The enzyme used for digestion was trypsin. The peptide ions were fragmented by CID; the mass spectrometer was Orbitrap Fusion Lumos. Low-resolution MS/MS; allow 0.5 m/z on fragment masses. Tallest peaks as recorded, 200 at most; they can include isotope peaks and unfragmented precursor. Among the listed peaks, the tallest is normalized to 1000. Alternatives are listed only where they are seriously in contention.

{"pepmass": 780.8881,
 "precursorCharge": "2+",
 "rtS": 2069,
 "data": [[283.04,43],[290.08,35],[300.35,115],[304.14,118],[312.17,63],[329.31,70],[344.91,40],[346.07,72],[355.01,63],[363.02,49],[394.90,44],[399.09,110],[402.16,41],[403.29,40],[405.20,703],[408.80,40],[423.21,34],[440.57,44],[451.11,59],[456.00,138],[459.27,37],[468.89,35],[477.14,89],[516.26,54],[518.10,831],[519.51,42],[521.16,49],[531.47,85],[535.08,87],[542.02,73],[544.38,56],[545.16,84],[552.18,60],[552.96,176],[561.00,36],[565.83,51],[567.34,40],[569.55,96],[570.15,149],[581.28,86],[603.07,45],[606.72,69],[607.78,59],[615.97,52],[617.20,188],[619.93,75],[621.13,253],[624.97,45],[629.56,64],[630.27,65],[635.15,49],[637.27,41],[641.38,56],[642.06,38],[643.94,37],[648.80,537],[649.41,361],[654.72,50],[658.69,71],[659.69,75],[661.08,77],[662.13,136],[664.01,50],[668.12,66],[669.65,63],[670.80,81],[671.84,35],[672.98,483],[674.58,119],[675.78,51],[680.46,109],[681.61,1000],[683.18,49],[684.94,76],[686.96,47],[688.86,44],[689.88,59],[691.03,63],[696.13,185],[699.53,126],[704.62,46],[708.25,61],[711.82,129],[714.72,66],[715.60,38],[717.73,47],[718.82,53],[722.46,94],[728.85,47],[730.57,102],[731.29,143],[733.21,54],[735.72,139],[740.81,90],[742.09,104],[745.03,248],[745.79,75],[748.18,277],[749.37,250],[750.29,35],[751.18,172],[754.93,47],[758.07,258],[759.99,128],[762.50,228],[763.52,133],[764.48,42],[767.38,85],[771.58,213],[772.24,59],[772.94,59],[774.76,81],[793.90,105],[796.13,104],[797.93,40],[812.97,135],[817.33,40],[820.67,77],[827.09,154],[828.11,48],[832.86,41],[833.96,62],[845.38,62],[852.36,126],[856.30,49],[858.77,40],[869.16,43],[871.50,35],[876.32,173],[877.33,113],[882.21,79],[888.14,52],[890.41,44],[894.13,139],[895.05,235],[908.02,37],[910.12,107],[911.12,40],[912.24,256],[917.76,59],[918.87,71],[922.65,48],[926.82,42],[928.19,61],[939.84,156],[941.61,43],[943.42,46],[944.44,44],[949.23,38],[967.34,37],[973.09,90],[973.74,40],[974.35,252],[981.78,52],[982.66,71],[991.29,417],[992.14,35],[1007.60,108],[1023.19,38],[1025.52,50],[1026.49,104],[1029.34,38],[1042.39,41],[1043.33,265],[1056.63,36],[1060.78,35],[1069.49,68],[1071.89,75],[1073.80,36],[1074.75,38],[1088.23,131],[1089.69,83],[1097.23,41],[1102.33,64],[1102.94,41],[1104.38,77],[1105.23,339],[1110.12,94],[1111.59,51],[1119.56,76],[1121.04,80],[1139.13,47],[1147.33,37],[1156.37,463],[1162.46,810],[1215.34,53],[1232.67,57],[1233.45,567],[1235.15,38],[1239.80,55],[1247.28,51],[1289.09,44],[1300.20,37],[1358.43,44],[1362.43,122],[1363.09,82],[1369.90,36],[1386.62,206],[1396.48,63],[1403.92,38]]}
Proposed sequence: VVEAGNDQVMLTER (99%)
Bonds covered: 12 of 13
Measured neutral mass: 1559.762 Da
Fragment matches: y2 at 304.14 | b4 at 399.09 | y3 at 405.20 | b5 at 456.00 | y4 at 518.10 | b6-H2O at 552.18 | b6 at 570.15 | y11^2 at 617.20 | y5 at 649.41 | b7-NH3 at 668.12 | y12^2 at 681.61 | y13^2 or y6-NH3 at 731.29 | y6 at 748.18 | prec-H2O^2 at 771.58 | b8-NH3 at 796.13 | y7 at 876.32 | y7 M+1 at 877.33 | b9 at 912.24 | y8-NH3 at 974.35 | y8 at 991.29 | y8 M+1 at 992.14 | b10 at 1043.33 | y9 at 1105.23 | b11 at 1156.37 | y10 at 1162.46 | y11 at 1233.45 | y12 at 1362.43 | b13 at 1386.62